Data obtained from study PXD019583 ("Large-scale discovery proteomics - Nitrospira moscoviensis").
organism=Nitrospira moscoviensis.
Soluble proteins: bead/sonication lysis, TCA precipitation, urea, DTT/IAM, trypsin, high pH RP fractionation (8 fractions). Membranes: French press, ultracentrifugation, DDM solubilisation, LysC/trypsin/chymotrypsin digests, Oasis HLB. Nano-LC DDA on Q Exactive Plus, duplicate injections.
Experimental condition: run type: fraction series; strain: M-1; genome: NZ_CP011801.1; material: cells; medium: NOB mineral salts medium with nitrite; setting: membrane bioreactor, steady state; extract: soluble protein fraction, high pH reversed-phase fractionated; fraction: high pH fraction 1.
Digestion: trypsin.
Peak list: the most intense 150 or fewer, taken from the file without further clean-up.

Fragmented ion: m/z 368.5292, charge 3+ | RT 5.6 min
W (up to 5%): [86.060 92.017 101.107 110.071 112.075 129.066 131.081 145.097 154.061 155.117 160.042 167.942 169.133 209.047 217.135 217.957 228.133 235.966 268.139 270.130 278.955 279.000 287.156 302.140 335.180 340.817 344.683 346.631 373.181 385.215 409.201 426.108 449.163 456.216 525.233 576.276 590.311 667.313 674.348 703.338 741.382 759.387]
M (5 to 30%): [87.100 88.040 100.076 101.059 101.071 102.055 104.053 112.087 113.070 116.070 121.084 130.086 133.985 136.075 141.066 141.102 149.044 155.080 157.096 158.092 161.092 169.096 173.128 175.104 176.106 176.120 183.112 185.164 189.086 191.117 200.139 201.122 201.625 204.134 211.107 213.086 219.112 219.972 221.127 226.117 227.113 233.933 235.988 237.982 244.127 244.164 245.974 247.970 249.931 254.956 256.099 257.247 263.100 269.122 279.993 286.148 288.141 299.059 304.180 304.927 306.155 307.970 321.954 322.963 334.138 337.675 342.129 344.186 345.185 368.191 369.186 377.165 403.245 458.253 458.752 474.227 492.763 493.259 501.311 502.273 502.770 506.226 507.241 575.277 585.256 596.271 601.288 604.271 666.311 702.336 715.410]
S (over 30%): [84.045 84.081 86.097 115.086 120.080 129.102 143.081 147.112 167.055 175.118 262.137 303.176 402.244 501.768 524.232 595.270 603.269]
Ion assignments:
- y1 +R, 175.12
- y2 +Q, 303.18
- y3 +V, 402.24
- y3++, 201.63
- y4 +V, 501.31
- y6 +EE, 759.39
- y7++ +R, 458.25
- y8++ +S, 501.77
- b2 +TS, 189.09
- b3 +R, 345.19
- b4 +E, 474.23
- b5 +E, 603.27
- b5++, 302.14
- b6 +V, 702.34
- y1-NH3, 158.09
- y2-NH3, 286.15
- y3-NH3, 385.22
- y6-H2O, 741.38
- y8-H2O++, 492.76
- b4-H2O, 456.22
- b5-H2O, 585.26
- a2, 161.09
- a5, 575.28
- internal SRE, 373.18
- imm E-H2O, 84.05
- imm Q, 101.07
- imm E, 102.06
- imm R-NH3, 112.09
- y1 13C, 176.12
- y2 13C, 304.18
- y3 13C, 403.25
- y7++ 13C, 458.75
- y8++ 13C, 502.27
- y8++ 13C2, 502.77
- a5 13C, 576.28
- b5 13C, 604.27
- b6 13C, 703.34
Best hit: TSREEVVQR
How sure: high
Modifications: none | Chemical formula: C44H78N16O17 | Mass error: -6.6 ppm | Bonds covered: 8 of 8 | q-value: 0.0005 | From protein: YcfA family protein (NITMOv2_3350, A0A0K2GGJ1) | Protein positions: 69-77 | Species: Nitrospira moscoviensis | Order not fixed by the main ion series: none